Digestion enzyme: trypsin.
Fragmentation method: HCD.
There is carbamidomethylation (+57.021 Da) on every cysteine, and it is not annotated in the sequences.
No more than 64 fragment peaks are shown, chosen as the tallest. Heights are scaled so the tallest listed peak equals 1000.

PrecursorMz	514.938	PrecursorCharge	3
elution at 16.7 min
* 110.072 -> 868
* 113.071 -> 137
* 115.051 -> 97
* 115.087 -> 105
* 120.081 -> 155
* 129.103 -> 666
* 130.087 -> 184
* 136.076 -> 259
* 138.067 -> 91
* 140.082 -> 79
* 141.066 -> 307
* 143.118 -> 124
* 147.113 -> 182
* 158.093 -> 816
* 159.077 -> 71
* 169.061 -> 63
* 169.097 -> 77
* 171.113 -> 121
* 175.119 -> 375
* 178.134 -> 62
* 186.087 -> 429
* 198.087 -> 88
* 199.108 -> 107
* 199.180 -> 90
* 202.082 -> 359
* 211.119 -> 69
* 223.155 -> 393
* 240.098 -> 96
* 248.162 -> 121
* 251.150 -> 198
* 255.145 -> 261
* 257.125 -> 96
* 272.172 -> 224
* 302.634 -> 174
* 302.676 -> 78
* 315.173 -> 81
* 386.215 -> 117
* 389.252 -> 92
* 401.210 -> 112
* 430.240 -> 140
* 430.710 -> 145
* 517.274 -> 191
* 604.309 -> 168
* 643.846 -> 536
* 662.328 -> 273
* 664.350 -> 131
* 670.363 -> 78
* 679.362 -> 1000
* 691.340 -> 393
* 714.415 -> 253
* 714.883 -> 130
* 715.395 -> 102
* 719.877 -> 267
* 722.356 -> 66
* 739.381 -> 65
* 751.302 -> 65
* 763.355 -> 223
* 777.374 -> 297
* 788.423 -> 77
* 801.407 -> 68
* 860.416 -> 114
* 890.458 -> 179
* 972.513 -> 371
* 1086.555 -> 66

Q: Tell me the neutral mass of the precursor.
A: Applying (m/z − 1.00728) × 3 yields 1541.792 Da.

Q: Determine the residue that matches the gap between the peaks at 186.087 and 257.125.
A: Taking the difference yields 71.038, in agreement with alanine (A), residue mass 71.037.

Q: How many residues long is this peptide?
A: It contains 16 residues.

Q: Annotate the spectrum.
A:
679.362: y14(2+)
158.093: a2
643.846: y13(2+)
186.087: b2
691.340: y7
175.119: y1
972.513: y10
141.066: internal AS-18
255.145: y2-17
272.172: y2
517.274: y5
604.309: y6
430.240: y4
714.883: y15(2+)
386.215: internal ASAR
240.098: b3-17
257.125: b3
670.363: y14-18(2+)
169.097: internal PA
159.077: internal AS
722.356: b8-17
739.381: b8
169.061: b2-17

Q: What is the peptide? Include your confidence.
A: NAASARPAISSSSAPR (almost certain)

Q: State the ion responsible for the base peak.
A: Peak at m/z 679.362, assigned y14(2+): the last 14 residues (ASARPAISSSSAPR), charge 2+.

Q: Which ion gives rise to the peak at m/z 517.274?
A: m/z 517.274 = y5; the last 5 residues (SSAPR), charge 1+.